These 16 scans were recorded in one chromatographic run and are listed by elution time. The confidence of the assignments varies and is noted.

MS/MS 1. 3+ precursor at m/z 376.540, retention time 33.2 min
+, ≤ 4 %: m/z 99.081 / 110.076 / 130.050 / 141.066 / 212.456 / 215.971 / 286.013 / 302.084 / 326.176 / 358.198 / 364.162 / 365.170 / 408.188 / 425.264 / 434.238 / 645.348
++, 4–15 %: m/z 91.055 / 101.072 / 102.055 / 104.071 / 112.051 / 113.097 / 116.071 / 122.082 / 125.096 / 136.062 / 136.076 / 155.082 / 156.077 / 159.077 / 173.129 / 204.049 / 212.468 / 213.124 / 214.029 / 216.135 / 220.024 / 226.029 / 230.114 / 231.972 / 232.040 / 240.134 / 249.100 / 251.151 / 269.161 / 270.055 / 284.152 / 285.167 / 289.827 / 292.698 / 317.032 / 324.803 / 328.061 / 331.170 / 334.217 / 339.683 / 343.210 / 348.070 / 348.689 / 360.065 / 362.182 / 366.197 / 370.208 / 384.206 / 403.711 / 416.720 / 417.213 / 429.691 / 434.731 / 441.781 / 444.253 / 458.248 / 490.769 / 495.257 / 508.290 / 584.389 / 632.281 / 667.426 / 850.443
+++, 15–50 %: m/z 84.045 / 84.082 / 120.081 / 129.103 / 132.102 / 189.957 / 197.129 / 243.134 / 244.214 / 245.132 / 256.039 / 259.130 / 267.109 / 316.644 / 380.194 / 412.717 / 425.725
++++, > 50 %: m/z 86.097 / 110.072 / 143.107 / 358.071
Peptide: KELHSTATQL
Confidence in the match: good
Modified residues: none
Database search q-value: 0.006
Protein match: Alpha-catulin (CTNNAL1, Q9UBT7)
Position in protein: 395-404
Taxon: Homo sapiens
Observed mass: 1126.598 Da
Fragment annotation: 84.045 = immonium E-H2O, 84.082 = immonium K-NH3, 86.097 = immonium L/I, 101.072 = immonium Q, 102.055 = immonium E, 110.072 = immonium H, 132.102 = y1, 240.134 = b2-H2O, 243.134 = y2-NH3, 339.683 = b6-H2O^2, 348.689 = b6^2, 362.182 = internal-ELH-H2O, 380.194 = internal-ELH, 384.206 = b7^2, 425.725 = b8-H2O^2, 434.731 = b8^2, 508.290 = b4, 850.443 = b8-H2O

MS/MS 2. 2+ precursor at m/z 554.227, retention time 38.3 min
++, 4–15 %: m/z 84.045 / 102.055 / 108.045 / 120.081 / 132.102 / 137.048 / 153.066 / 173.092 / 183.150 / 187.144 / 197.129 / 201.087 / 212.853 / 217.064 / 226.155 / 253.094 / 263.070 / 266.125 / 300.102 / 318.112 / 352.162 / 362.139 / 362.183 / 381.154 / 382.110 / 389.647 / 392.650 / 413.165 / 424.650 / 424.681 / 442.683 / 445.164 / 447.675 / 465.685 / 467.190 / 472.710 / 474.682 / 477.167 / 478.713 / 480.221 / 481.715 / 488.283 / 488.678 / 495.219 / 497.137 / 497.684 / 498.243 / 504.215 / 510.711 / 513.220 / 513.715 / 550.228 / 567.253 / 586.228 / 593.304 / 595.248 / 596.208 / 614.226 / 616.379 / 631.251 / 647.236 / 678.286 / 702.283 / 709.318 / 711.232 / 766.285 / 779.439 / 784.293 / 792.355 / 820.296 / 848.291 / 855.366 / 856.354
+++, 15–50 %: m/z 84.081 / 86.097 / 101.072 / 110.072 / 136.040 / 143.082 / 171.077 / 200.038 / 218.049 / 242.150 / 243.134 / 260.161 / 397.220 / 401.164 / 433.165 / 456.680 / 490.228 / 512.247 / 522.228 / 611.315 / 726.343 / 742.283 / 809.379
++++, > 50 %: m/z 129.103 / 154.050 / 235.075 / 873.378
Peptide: unidentified
Observed mass: 1106.439 Da

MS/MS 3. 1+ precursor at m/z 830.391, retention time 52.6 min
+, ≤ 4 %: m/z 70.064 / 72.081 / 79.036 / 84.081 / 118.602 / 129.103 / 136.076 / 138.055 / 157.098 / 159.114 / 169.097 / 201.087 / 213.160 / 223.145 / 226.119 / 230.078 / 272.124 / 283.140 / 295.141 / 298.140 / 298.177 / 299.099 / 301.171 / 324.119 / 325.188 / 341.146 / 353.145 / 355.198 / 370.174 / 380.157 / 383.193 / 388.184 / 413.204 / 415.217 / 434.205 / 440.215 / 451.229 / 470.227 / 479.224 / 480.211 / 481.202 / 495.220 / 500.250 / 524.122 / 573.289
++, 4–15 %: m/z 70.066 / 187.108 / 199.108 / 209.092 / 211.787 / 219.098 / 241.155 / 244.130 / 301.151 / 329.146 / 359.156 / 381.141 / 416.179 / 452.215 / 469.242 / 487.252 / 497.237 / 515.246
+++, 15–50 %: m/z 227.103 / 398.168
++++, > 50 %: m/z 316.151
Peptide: SVGDGVPEA
Confidence in the match: good
Modified residues: none
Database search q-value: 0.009
Protein match: Dynein light chain Tctex-type protein 2B (DYNLT2B, Q8WW35)
Position in protein: 10-18
Taxon: Homo sapiens
Observed mass: 829.384 Da
Fragment annotation: 70.066 = immonium P, 72.081 = immonium V, 129.103 = internal-VG-CO, 157.098 = internal-VG, 159.114 = a2, 187.108 = b2, 199.108 = internal-PE-CO, 201.087 = y2-H2O, 209.092 = internal-PE-H2O, 219.098 = y2, 227.103 = internal-PE, 230.078 = internal-GDG, 244.130 = b3, 272.124 = internal-VGD, 298.140 = y3-H2O, 316.151 = y3, 329.146 = internal-VGDG, 341.146 = b4-H2O, 359.156 = b4, 383.193 = internal-GVPE, 388.184 = a5, 398.168 = b5-H2O, 415.217 = y4, 416.179 = b5, 487.252 = a6, 497.237 = b6-H2O, 515.246 = b6

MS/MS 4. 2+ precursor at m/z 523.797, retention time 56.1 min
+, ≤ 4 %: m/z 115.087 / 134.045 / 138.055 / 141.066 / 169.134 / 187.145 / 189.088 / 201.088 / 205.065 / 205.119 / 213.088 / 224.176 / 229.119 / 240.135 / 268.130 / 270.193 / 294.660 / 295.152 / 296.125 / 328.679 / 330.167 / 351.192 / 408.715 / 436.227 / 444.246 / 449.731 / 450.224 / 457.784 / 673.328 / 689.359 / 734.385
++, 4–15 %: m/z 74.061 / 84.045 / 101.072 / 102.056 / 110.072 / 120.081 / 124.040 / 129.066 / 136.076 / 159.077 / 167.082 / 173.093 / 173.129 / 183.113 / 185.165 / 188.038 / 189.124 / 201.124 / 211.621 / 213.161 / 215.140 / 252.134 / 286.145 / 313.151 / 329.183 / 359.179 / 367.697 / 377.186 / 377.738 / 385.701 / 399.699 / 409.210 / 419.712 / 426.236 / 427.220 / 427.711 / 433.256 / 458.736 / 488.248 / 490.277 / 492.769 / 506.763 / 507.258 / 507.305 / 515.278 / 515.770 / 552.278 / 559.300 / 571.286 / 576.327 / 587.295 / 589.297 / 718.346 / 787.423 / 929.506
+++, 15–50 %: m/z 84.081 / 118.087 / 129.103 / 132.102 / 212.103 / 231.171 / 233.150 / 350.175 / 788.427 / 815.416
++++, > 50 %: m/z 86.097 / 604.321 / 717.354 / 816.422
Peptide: unknown
Observed mass: 1045.579 Da

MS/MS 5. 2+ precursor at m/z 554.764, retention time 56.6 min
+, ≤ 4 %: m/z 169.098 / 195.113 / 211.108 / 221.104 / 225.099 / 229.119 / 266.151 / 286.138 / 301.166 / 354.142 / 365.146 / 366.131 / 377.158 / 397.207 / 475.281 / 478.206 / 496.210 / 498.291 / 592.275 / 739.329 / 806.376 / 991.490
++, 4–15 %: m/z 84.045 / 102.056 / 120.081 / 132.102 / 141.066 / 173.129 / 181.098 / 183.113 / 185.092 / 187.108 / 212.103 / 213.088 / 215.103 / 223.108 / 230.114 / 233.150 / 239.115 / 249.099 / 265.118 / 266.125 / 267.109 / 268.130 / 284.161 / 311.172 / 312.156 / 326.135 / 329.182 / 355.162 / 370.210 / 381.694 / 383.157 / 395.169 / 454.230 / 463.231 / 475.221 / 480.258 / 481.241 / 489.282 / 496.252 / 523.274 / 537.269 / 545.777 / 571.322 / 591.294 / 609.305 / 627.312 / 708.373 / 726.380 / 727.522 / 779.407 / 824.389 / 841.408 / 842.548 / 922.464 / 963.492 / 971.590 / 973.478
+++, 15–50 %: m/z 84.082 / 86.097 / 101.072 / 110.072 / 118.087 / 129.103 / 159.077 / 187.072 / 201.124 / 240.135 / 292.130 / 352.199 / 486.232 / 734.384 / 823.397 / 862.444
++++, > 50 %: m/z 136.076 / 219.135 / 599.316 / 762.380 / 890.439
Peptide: unassigned
Observed mass: 1107.513 Da

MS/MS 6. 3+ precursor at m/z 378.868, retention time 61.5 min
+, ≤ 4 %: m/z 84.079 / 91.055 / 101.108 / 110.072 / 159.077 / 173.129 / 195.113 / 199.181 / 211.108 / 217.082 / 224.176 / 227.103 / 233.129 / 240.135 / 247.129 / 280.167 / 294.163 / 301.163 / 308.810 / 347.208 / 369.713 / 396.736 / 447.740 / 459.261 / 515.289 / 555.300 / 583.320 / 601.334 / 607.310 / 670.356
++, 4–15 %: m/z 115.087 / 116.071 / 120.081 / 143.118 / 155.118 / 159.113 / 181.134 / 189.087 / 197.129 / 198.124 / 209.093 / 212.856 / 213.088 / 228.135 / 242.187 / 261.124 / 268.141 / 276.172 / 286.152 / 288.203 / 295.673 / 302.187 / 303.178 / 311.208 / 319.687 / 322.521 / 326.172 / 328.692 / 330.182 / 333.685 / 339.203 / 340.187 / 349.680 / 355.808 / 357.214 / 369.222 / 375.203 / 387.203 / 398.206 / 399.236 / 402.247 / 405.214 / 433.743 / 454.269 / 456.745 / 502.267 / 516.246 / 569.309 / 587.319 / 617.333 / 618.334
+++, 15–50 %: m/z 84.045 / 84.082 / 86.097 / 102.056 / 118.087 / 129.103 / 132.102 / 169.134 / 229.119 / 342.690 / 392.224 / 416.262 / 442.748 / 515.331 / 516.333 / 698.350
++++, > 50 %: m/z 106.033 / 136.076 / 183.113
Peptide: unknown
Observed mass: 1133.582 Da
A peptide near this m/z would explain some peaks: KLDPYVQRL [z=3] - 132.102 = y1, 242.187 = b2, 288.203 = y2, 357.214 = b3, 416.262 = y3, 454.269 = b4, 515.331 = y4, 617.333 = b5

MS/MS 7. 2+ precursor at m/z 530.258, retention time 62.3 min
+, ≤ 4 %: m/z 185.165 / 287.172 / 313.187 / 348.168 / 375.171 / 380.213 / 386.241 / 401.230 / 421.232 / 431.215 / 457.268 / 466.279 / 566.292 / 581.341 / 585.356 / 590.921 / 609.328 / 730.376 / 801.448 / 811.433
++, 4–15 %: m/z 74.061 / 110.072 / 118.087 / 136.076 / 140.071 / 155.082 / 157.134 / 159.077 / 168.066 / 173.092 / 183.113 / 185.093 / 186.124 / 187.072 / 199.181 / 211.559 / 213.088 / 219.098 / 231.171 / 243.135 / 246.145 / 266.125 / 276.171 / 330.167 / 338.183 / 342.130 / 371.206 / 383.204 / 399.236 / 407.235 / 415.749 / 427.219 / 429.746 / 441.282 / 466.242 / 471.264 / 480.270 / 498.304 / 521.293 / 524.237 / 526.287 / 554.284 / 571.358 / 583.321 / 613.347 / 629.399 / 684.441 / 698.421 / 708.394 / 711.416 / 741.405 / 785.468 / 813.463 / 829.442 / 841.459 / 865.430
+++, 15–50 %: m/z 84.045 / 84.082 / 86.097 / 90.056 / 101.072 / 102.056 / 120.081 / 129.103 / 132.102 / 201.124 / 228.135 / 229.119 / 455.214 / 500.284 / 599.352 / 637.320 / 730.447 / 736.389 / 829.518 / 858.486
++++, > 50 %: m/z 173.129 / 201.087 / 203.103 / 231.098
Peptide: no confident match
Observed mass: 1058.501 Da

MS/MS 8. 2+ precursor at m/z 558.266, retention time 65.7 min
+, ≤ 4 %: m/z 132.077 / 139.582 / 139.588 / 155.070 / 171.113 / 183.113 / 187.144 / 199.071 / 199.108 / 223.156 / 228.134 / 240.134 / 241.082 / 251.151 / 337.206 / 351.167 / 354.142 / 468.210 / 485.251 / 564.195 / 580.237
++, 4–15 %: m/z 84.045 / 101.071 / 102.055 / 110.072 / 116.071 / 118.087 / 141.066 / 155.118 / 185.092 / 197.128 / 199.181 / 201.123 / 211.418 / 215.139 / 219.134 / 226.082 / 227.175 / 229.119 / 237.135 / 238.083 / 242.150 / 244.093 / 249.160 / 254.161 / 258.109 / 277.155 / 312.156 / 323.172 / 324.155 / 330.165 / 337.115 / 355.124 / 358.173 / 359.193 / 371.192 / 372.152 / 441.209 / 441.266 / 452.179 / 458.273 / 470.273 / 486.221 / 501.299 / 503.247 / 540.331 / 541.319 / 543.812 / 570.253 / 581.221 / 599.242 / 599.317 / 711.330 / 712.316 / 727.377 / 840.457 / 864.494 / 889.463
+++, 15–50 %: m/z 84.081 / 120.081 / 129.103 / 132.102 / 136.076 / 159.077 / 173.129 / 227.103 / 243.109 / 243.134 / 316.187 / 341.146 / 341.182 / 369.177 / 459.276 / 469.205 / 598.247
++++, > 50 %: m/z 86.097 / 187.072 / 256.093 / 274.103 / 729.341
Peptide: GESIPENQEL
Confidence in the match: good
Modified residues: none
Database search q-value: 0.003
Protein match: Zinc finger and SCAN domain-containing protein 31 (ZSCAN31, Q96LW9)
Position in protein: 179-188
Taxon: Homo sapiens
Observed mass: 1114.517 Da
Fragment annotation: 84.045 = immonium E-H2O, 86.097 = immonium L/I, 101.071 = immonium Q, 102.055 = immonium E, 132.102 = y1, 159.077 = a2, 187.072 = b2, 243.134 = y2-H2O, 256.093 = b3-H2O, 274.103 = b3, 312.156 = internal-ESI-H2O, 330.165 = internal-ESI, 341.146 = internal-PEN, 354.142 = internal-ENQ-H2O, 369.177 = b4-H2O, 371.192 = y3-H2O, 372.152 = internal-ENQ, 469.205 = internal-PENQ, 486.221 = y4-NH3, 503.247 = y4, 598.247 = internal-PENQE, 711.330 = y6-H2O, 712.316 = y6-NH3, 729.341 = y6

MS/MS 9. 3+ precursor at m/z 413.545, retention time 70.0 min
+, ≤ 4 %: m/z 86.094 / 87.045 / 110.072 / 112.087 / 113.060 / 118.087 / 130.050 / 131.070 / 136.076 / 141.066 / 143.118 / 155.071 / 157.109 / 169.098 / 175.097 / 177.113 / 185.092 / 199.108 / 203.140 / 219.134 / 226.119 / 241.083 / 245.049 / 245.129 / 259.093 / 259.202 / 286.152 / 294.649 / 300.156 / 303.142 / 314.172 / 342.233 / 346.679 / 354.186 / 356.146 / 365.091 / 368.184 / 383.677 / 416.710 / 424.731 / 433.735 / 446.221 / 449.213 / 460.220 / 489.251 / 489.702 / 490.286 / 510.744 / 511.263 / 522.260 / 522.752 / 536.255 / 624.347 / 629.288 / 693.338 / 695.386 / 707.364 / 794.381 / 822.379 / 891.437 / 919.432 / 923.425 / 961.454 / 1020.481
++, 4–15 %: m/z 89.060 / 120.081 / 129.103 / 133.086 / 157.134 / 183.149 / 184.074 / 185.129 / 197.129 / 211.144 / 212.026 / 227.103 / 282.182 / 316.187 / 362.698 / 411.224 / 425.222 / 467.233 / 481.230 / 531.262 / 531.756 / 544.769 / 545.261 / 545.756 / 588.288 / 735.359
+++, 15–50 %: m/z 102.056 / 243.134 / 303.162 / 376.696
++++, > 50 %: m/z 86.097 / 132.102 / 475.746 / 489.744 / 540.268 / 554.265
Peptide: no reliable match
Observed mass: 1237.613 Da

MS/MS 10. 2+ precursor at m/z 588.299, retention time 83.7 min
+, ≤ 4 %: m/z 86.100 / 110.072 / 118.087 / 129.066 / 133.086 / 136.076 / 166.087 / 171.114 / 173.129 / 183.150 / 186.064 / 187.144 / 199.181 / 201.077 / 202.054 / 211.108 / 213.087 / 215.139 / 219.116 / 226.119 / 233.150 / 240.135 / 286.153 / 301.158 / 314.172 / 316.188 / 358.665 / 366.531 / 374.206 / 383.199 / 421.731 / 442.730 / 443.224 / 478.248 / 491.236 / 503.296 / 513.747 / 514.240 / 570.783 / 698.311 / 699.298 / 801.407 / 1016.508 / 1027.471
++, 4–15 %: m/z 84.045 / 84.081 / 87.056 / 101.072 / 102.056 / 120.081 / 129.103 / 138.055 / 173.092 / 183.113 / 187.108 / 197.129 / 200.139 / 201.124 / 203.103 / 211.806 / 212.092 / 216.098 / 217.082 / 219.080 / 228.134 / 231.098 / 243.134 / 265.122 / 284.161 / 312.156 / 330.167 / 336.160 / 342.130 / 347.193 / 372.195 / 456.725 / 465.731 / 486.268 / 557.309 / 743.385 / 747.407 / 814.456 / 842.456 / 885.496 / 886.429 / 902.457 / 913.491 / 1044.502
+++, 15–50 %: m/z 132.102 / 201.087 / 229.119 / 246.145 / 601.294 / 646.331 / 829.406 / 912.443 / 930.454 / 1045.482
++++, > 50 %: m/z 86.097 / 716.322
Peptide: RESLDDLTNL
Confidence in the match: firm
Modified residues: none
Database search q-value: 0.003
Protein match: Insulin-degrading enzyme (IDE, P14735)
Position in protein: 261-270
Taxon: Homo sapiens
Observed mass: 1174.583 Da
Fragment annotation: 84.045 = immonium E-H2O, 86.097 = immonium L/I, 87.056 = immonium N, 102.056 = immonium E, 132.102 = y1, 173.129 = internal-SL-CO, 183.113 = internal-SL-H2O, 187.144 = internal-LT-CO, 197.129 = internal-LT-H2O, 201.124 = internal-SL, 215.139 = internal-LT, 216.098 = internal-TN, 217.082 = internal-ES, 228.134 = y2-H2O, 229.119 = y2-NH3, 246.145 = y2, 286.153 = b2, 330.167 = y3-NH3, 347.193 = y3, 358.665 = b6^2, 456.725 = b8-H2O^2, 465.731 = b8^2, 486.268 = b4, 513.747 = b9-H2O^2, 514.240 = b9-NH3^2, 601.294 = b5, 698.311 = b6-H2O, 699.298 = b6-NH3, 716.322 = b6, 801.407 = a7, 829.406 = b7, 902.457 = a8, 912.443 = b8-H2O, 930.454 = b8, 1016.508 = a9, 1027.471 = b9-NH3, 1044.502 = b9

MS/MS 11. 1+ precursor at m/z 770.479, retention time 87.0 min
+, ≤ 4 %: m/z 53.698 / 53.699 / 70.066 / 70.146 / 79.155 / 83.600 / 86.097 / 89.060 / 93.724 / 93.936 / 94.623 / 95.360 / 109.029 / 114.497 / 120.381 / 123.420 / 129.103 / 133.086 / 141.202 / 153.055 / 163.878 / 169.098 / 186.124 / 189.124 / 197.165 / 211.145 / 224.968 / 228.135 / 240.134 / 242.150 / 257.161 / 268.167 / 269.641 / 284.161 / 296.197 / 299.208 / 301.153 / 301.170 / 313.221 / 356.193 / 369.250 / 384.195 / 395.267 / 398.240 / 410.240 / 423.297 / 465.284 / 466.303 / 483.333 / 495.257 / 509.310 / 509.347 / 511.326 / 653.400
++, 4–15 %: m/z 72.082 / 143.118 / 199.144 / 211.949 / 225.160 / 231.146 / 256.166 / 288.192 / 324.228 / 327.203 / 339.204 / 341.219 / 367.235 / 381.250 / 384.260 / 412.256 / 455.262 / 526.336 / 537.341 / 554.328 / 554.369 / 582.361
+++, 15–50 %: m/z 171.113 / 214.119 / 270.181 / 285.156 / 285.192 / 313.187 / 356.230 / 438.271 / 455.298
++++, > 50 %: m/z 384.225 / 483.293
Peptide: VVGAGVVGL
Confidence in the match: good
Modified residues: none
Observed mass: 769.472 Da
Fragment annotation: 72.082 = immonium V, 86.097 = immonium L/I, 171.113 = y2-H2O, 189.124 = y2, 199.144 = b2, 228.135 = internal-VGA, 256.166 = b3, 270.181 = y3-H2O, 285.156 = internal-VGAG, 288.192 = y3, 299.208 = a4, 313.187 = internal-GVVG, 327.203 = b4, 356.230 = a5, 369.250 = y4-H2O, 384.225 = b5, 455.298 = a6, 465.284 = b6-H2O, 483.293 = b6, 554.369 = a7, 582.361 = b7

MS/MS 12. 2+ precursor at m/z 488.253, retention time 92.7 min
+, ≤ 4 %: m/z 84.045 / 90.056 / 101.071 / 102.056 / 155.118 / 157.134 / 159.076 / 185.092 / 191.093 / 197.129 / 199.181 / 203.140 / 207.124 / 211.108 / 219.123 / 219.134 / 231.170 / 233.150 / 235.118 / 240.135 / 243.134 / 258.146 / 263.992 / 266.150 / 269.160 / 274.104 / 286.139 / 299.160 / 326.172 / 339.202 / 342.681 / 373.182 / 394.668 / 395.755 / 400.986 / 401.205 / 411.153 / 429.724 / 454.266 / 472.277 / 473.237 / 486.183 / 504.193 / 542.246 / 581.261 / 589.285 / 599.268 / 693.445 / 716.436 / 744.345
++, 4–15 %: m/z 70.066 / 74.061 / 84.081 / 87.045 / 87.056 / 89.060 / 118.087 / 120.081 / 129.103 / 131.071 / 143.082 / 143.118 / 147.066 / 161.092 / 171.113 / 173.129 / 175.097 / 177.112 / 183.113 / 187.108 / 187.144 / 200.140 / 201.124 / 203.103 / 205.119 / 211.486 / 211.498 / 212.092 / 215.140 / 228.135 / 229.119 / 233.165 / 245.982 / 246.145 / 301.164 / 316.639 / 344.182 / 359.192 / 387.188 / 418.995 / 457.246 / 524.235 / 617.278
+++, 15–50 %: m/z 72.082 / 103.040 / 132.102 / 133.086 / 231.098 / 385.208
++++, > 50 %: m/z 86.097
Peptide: none found
Observed mass: 974.491 Da

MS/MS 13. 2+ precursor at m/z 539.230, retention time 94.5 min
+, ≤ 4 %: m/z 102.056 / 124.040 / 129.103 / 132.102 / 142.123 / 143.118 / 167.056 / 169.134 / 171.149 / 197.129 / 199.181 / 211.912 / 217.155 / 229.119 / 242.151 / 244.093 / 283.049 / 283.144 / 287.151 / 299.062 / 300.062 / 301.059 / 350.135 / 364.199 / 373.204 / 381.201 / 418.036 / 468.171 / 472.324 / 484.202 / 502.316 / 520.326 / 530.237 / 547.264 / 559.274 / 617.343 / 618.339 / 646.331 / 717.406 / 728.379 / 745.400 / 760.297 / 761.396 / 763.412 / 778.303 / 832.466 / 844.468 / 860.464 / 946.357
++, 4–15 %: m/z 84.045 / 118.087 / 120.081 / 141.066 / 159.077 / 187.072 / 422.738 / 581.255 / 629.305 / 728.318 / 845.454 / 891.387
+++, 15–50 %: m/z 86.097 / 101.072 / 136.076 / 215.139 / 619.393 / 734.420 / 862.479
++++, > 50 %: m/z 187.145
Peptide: none found
Observed mass: 1076.445 Da
A peptide near this m/z would explain some peaks: TLQDFRVVV [z=2] - 118.087 = y1, 215.139 = b2, 217.155 = y2, 472.324 = y4, 619.393 = y5, 734.420 = y6, 761.396 = b6, 860.464 = b7, 862.479 = y7

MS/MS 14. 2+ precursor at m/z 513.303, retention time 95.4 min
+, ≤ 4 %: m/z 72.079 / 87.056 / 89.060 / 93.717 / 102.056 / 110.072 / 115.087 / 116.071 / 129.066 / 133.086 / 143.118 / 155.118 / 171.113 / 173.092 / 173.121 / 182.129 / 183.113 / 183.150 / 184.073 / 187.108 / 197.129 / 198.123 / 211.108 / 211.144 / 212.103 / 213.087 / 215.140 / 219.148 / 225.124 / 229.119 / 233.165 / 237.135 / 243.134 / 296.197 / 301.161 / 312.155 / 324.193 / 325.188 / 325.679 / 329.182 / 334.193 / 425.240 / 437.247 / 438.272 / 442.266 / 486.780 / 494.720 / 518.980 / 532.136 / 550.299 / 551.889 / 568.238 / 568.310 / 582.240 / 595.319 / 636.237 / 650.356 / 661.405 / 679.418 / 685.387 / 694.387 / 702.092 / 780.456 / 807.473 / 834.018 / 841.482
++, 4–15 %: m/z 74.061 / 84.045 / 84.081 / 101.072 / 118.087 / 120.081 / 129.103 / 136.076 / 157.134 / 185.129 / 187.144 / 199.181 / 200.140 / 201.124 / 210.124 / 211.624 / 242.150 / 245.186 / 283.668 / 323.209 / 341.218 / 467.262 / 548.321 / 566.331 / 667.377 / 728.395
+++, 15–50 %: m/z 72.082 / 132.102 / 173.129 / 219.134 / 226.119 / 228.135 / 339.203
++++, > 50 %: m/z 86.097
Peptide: QVIPQLQTV
Confidence in the match: firm
Modified residues: none
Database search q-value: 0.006
Protein match: Transcription factor Sp4 (SP4, Q02446)
Position in protein: 166-174
Taxon: Homo sapiens
Observed mass: 1024.591 Da
Fragment annotation: 72.082 = immonium V, 74.061 = immonium T, 84.045 = immonium Q-NH3, 86.097 = immonium L/I, 101.072 = a1, 118.087 = y1, 183.150 = internal-IP-CO, 198.123 = internal-PQ-CO, 200.140 = a2, 201.124 = y2-H2O, 210.124 = b2-H2O, 211.108 = b2-NH3, 211.144 = internal-IP, 219.134 = y2, 226.119 = internal-PQ, 228.135 = b2, 242.150 = internal-QL, 323.209 = b3-H2O, 324.193 = b3-NH3, 329.182 = y3-H2O, 339.203 = internal-IPQ, 341.218 = b3, 438.272 = b4, 442.266 = y4-H2O, 467.262 = internal-PQLQ, 548.321 = b5-H2O, 566.331 = b5, 568.310 = internal-PQLQT, 661.405 = b6-H2O, 667.377 = y6-H2O, 679.418 = b6, 685.387 = y6, 780.456 = y7-H2O, 807.473 = b7

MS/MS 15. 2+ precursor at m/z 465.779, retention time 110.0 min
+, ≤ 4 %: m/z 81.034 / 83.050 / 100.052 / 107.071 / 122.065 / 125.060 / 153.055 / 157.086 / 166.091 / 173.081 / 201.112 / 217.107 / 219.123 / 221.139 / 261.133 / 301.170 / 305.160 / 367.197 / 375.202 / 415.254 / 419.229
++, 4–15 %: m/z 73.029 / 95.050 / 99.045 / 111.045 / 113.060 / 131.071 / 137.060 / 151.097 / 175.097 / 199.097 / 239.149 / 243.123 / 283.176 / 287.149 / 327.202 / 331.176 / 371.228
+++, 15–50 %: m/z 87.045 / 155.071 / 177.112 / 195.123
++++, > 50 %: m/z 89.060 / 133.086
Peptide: no peptide assigned
Observed mass: 929.543 Da

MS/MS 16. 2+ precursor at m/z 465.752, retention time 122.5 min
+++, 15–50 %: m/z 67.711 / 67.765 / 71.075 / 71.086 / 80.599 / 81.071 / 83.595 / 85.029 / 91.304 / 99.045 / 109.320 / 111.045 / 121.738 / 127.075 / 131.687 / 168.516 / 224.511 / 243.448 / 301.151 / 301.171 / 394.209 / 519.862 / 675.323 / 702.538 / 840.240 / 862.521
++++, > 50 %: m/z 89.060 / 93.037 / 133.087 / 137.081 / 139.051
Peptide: no peptide assigned
Observed mass: 929.489 Da

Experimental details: Source species: Homo sapiens. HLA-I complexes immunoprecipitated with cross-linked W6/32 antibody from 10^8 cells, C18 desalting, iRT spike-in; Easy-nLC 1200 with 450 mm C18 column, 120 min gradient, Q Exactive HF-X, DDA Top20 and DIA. Recorded for this sample: strain: HAP1; material: cultured cells; extract: HLA class I immunopeptides (W6/32 immunoprecipitation). No protease was added before measurement. MS/MS fragmentation: HCD.